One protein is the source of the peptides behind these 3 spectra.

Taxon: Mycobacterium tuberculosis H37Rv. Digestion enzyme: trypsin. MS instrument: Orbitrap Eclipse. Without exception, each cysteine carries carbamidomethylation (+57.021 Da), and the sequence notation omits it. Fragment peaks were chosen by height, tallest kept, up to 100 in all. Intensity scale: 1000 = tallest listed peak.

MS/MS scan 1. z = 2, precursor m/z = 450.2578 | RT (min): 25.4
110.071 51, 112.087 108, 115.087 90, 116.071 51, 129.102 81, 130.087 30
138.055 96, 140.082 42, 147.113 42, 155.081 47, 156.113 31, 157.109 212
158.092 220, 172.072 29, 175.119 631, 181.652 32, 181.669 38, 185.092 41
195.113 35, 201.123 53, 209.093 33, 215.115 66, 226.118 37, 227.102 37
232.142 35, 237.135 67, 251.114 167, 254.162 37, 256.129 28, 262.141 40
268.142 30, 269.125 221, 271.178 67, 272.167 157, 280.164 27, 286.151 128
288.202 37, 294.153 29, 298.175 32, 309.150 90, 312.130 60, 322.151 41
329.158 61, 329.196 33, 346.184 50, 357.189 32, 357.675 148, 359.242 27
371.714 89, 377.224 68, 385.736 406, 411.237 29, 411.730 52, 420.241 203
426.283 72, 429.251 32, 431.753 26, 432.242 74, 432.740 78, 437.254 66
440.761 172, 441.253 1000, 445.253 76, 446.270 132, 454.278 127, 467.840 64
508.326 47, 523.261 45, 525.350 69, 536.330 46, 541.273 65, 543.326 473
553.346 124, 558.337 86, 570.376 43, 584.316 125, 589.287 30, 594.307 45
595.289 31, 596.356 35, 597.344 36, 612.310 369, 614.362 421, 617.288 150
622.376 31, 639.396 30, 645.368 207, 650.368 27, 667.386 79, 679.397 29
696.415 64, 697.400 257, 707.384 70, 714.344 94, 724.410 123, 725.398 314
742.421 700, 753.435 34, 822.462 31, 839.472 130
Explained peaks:
y1 +R 175.119
y2 +L 288.202
y3 +A 359.242
y4 +S 446.270
y5 +P 543.326
y5²⁺ 272.167
y6 +A 614.362
y7²⁺ +R 385.736
b2 +ER 286.151
b3 +A 357.189
b5 +PS 541.273
b6 +A 612.310
b7 +L 725.398
y1-H2O 157.109
y1-NH3 158.092
y2-NH3 271.178
y4-NH3 429.251
y6-H2O 596.356
y7-NH3 753.435
y7-NH3²⁺ 377.224
b2-H2O 268.142
b2-NH3 269.125
b5-H2O 523.261
b6-H2O 594.307
b6-NH3 595.289
b7-H2O 707.384
a3 329.196
a6 584.316
a7 697.400
precursor-H2O²⁺ 441.253
int PS 185.092
int APS 256.129
immonium R-NH3 112.087
Ranking:
* ERAPSALR (prob. 0.99)
Likely co-fragmented peptide: RPSIVNGR/2 at m/z 449.77, with y2 232.142, b2 254.162, y3 346.184, y4 445.253, b4 454.278, b5 553.346, y5 558.337, y6 645.368, b6 667.386, b7 724.410, y7 742.421

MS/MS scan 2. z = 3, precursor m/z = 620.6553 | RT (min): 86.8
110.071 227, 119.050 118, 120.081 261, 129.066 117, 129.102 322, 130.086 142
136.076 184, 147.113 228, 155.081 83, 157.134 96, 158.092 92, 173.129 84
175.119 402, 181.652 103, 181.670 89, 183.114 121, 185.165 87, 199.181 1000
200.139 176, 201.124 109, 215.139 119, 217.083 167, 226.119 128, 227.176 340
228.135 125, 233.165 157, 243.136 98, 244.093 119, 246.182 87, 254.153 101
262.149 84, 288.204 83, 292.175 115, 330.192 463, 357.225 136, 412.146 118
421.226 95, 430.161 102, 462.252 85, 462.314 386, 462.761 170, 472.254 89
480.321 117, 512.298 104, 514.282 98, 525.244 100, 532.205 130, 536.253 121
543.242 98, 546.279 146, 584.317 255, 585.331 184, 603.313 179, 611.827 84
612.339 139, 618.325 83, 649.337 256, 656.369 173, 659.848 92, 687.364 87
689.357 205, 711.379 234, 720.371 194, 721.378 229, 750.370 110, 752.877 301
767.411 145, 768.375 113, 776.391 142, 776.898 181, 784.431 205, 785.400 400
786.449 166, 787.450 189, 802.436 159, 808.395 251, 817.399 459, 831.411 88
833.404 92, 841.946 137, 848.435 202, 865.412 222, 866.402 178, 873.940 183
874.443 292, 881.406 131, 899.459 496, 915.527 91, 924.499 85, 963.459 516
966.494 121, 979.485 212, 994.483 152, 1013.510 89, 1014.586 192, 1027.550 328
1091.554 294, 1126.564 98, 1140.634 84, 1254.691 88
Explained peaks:
y1 +R 175.119
y3 +M(+15.99)V 421.226
y4 +D 536.253
y5 +L 649.337
y6 +A 720.371
y7 +Q 848.435
y8 +D 963.459
y9 +K 1091.554
y9²⁺ 546.279
y11²⁺ +NL 659.848
y13²⁺ +GE 752.877
y14²⁺ +E 817.399
y15²⁺ +L 873.940
b2 +IL 227.176
y1-NH3 158.092
y3-CH4SO 357.225
y4-CH4SO 472.254
y7-CH4SO 784.431
y7-NH3 831.411
y8-CH4SO 899.459
y9-CH4SO 1027.550
y9-CH4SO²⁺ 514.282
y10-CH4SO 1140.634
y11-CH4SO 1254.691
y14-CH4SO²⁺ 785.400
y14-H2O²⁺ 808.395
y15-CH4SO²⁺ 841.946
y15-NH3²⁺ 865.412
b13-H2O²⁺ 711.379
a2 199.181
int EGEN 430.161
y15²⁺ 13C 874.443
Ranking:
* ILEGENLKDQALDM(+15.99)VR (prob. 0.99)

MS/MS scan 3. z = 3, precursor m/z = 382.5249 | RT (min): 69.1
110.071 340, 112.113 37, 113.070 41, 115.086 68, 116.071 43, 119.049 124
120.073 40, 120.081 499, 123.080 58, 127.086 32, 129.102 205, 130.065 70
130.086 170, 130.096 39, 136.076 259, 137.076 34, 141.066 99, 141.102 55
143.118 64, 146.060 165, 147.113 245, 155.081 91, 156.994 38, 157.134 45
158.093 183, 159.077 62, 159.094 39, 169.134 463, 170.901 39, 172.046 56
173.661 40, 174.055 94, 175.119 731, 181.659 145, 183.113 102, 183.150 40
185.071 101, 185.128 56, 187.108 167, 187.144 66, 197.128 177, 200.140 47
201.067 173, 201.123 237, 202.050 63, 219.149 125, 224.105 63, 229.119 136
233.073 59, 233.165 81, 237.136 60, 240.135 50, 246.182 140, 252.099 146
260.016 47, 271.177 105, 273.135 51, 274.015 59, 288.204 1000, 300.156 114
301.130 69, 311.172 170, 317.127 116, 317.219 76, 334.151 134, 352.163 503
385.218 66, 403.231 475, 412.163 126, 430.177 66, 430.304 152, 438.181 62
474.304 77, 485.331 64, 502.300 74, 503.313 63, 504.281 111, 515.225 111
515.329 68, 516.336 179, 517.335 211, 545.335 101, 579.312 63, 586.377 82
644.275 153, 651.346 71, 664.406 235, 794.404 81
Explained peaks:
y1 +R 175.119
y2 +L 288.204
y3 +D 403.231
y4 +V 502.300
y6 +YE 794.404
b3 +DVH 352.163
b4 +Y 515.225
b5 +E 644.275
y1-NH3 158.093
y2-NH3 271.177
y3-H2O 385.218
b3-H2O 334.151
a2 187.108
immonium H 110.071
immonium Y 136.076
Ranking:
* DVHYEVDLR (prob. 0.99)

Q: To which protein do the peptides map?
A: Protein translocase subunit SecA 1 (secA1, P9WGP5).

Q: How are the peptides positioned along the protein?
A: DVHYEVDLR (248-256), ILEGENLKDQALDMVR (662-677), ERAPSALR (875-882).

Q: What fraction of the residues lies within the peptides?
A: The coverage comes to 33 of 949 residues, or 3%.